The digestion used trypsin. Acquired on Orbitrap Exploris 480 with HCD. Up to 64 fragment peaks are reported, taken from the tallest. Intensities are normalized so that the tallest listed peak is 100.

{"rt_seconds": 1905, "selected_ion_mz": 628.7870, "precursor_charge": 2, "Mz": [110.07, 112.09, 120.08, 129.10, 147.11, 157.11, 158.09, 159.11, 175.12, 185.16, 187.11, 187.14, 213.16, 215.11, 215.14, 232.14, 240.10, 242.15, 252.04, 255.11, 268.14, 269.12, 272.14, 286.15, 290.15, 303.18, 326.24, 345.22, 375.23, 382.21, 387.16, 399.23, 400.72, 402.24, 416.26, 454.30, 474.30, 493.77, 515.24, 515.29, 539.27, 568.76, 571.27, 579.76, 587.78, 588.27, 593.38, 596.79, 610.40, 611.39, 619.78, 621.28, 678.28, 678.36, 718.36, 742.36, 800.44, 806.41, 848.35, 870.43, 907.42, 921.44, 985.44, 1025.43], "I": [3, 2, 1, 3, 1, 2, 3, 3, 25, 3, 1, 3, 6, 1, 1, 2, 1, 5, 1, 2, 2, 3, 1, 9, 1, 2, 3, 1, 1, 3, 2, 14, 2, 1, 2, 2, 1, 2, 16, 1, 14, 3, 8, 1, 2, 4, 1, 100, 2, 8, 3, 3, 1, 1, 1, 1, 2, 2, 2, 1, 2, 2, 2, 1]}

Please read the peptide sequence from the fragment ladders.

The neutral mass is 1255.559 Da for the 2+ precursor at m/z 628.7870.

y series read C-terminus first; origin at water plus a proton (19.018):
y1 175.12: +156.10 = R
y2 232.14: +57.02 = G
y3 345.22: +113.08 = L/I
y ion 742.36: +397.14 = residues not identified by this step
y ion 985.44: +243.08 = perhaps D + Q, or E + N (order unknown)
The last y ion falls 271.13 short of MH+, which corresponds to perhaps D + R (order unknown)

In the b series, reading runs from the N-terminus and begins at a proton (1.007):
b2 272.14: +271.13 = perhaps D + R (order unknown)
b3 387.16: +115.02 = D
b5 678.28: +291.12 = perhaps Q + Y (order unknown)
b ion 1025.43: +347.15 = residues not identified by this step
From the last b ion up to MH+ less water: 213.13 = perhaps G + R, or N + V (order unknown)

Given the precursor mass, the b ion at 387.16 and the y ion at 742.36 break bonds that are 128.05 apart: Q
Given the precursor mass, the b ion at 678.28 and the y ion at 742.36 break bonds that are 163.07 apart: Y
Given the precursor mass, the b ion at 678.28 and the y ion at 345.22 break bonds that are 234.07 apart: perhaps M(+15.99) + S (order unknown)

These singly charged ions give only part of the sequence: [gap 271.13]DQY[gap 234.07]LGR. Read L as L or I.

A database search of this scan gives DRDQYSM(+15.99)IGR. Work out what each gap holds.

DR weighs 271.128, for the gap of 271.13.
SM(+15.99) weighs 234.067, for the gap of 234.07.
Its calculated mass is 1255.562 Da, and the precursor gives 1255.559.

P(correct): 99%
Annotation: y1 at 175.12 | y2 at 232.14 | y3 at 345.22 | y5²⁺ at 290.15 | y6 at 742.36 | y8 at 985.44 | y9²⁺ at 571.27 | b2 at 272.14 | b3 at 387.16 | b5 at 678.28 | b8 at 1025.43 | y1-H2O at 157.11 | y1-NH3 at 158.09 | y2-NH3 at 215.11 | y6-CH4SO at 678.36 | y7-CH4SO at 806.41 | y8-CH4SO at 921.44 | y9-CH4SO²⁺ at 539.27 | b2-NH3 at 255.11 | b7-CH4SO at 848.35 | precursor-CH4SO²⁺ at 596.79 | precursor-H2O²⁺ at 619.78 | immonium R-NH3 at 112.09